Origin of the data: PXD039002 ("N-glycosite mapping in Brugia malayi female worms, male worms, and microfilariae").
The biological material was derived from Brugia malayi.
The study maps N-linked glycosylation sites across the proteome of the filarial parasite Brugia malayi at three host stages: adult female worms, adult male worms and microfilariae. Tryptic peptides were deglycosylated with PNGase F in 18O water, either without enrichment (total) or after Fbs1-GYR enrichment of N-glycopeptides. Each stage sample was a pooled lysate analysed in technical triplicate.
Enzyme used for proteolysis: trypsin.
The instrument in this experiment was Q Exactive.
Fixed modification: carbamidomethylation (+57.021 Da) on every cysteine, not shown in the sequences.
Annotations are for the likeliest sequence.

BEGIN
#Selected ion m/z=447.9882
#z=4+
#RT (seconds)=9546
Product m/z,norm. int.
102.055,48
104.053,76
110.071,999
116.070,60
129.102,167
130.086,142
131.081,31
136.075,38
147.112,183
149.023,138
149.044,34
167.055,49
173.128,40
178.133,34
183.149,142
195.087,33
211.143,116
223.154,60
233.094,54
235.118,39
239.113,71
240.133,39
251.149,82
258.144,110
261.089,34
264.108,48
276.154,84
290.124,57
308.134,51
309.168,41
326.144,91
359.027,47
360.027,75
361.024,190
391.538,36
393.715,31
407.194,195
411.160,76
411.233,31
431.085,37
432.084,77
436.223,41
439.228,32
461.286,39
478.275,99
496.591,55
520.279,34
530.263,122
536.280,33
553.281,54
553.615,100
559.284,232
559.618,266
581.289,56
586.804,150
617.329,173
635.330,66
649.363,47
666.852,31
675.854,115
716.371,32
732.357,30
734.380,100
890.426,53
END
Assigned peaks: {"imm(H)": 110.07, "y15³⁺ M+1": 559.62, "y15³⁺": 559.28, "y3": 407.19, "y1": 147.11, "y5": 617.33, "y1-H2O": 129.10, "b11²⁺": 586.80, "y1-NH3": 130.09, "int. PL-CO": 183.15, "int. PL": 211.14, "y12²⁺": 675.85, "y2-H2O": 258.14, "int. STH": 326.14, "y2": 276.15, "int. LH": 251.15, "imm(M)": 104.05, "int. HSAD": 411.16, "int. TH": 239.11, "b12²⁺": 635.33, "int. LH-CO": 223.15, "y13³⁺": 496.59, "int. ME-CO": 233.09, "y8": 890.43, "int. STH-H2O": 308.13, "imm(E)": 102.06, "b6": 649.36, "y5²⁺": 309.17, "a2": 173.13, "int. HP": 235.12, "int. HPLL": 461.29, "b11³⁺": 391.54, "y4": 520.28, "int. ME": 261.09, "b5": 536.28, "b4": 439.23, "y12-H2O²⁺": 666.85, "a4": 411.23, "y6": 732.36}
Likeliest peptide: LSTHPLLHSADPIMEK, 99%
Modified residues: none | Calculated monoisotopic mass: 1787.9240 Da | Precursor error: -0.2 ppm | Intensity explained: 73% | Backbone bonds with an ion: 12 of 15 | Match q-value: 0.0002 | Precursor neutral mass: 1787.924 Da | Stretches of unproven order: S2-T3, L7-H8, S9-A10